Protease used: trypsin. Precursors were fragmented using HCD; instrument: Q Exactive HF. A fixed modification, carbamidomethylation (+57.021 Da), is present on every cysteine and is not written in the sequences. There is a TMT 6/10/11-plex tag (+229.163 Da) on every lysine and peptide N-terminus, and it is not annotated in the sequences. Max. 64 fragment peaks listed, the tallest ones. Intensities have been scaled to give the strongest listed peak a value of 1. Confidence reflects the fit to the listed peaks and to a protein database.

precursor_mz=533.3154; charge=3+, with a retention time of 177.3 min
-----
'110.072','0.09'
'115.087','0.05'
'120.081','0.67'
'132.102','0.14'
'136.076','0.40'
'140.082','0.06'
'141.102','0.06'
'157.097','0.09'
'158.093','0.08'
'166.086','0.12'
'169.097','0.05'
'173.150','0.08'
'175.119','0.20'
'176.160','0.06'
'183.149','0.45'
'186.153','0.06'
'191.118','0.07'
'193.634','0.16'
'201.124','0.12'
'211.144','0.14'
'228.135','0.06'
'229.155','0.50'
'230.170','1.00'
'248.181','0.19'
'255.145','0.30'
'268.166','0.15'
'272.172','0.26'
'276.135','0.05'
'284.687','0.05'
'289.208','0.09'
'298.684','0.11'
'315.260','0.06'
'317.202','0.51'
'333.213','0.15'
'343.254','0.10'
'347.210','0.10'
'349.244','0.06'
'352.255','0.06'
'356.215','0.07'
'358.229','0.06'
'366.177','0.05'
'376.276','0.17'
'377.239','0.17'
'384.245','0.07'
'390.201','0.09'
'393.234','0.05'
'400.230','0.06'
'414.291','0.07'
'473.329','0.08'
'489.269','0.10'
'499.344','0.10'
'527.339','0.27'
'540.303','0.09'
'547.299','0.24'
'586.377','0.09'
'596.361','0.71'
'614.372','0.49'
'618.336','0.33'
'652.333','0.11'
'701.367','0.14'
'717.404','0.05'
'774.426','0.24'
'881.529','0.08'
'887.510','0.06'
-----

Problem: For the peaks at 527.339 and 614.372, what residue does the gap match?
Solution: The spacing comes out at 87.033. That corresponds to serine (S), residue mass 87.032.

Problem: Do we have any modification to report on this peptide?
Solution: Modifications to report: none.

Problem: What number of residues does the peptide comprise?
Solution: Length: 13 residues.

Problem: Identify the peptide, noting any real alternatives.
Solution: SPLSPLGVAFQPR [very high]

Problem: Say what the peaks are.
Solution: 175.12 = y1 +R | 272.17 = y2 +P | 400.23 = y3 +Q | 547.30 = y4 +F | 618.34 = y5 +A | 717.40 = y6 +V | 774.43 = y7 +G | 887.51 = y8 +L | 317.20 = b1 +S | 527.34 = b3 +PL | 614.37 = b4 +S | 881.53 = b7 +PLG | 158.09 = y1-NH3 | 255.15 = y2-NH3 | 596.36 = b4-H2O | 289.21 = a1 | 499.34 = a3 | 586.38 = a4 | 157.10 = internal-GV | 183.15 = internal-PL-CO | 201.12 = internal-LS | 211.14 = internal-PL | 228.14 = internal-GVA | 268.17 = internal-PLG | 276.14 = internal-FQ | 120.08 = Imm-F | 230.17 = intact tag

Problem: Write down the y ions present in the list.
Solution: y1, y2, y3, y4, y5, y6, y7 and y8.

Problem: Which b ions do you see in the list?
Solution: b1, b3, b4 and b7.

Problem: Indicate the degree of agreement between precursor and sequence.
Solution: Calculated m/z 533.3136 implies an error of +3.3 ppm.

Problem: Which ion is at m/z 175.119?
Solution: Assignment for m/z 175.119: y1, i.e. the last residue (R), charge 1+.